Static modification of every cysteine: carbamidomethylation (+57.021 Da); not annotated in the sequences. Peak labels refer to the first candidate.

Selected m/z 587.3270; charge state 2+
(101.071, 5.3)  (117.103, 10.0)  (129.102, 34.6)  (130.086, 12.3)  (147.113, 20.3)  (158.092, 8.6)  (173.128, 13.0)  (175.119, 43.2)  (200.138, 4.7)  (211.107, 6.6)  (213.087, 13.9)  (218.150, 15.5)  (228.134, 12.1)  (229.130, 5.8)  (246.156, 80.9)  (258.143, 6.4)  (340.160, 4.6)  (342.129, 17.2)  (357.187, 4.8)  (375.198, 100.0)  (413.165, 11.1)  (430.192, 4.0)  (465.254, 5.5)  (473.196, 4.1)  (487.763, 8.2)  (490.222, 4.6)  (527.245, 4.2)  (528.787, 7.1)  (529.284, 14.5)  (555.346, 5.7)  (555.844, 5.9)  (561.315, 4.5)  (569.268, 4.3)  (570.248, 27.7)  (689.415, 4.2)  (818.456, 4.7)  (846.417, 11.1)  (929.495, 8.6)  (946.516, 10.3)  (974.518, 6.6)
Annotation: 147.113 y1, 218.150 y2, 561.315 y5, 689.415 y6, 818.456 y7, 946.516 y8, 228.134 b2, 129.102 y1-H2O, 130.086 y1-NH3, 929.495 y8-NH3, 465.254 y8-NH3++, 528.787 y9-H2O++, 529.284 y9-NH3++, 211.107 b2-NH3, 200.138 a2, 101.071 imm(Q)
Rank 1: VQQEKETIAK
Certainty: 99%
Modified residues: none; Chemical formula: C50H88N14O18; Calculated monoisotopic mass: 1172.6401 Da; Precursor error: -0.6 ppm; Matched intensity: 30%; Neutral mass: 1172.639 Da; Residues whose order the peaks leave open: V1-Q2, E6-I8

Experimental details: The sample originates from Mus musculus. Label-free quantitative proteomics of integral membrane fractions from brain and other organs of adult wild-type mice, used to compare the abundance of calcium transport systems (PMCA, NCX, SERCA) across tissues. There is one run per tissue. Sample conditions: genotype: wild type; material: heart; extract: integral membrane fraction (carbonate-extracted); time: adult. Digestion: trypsin.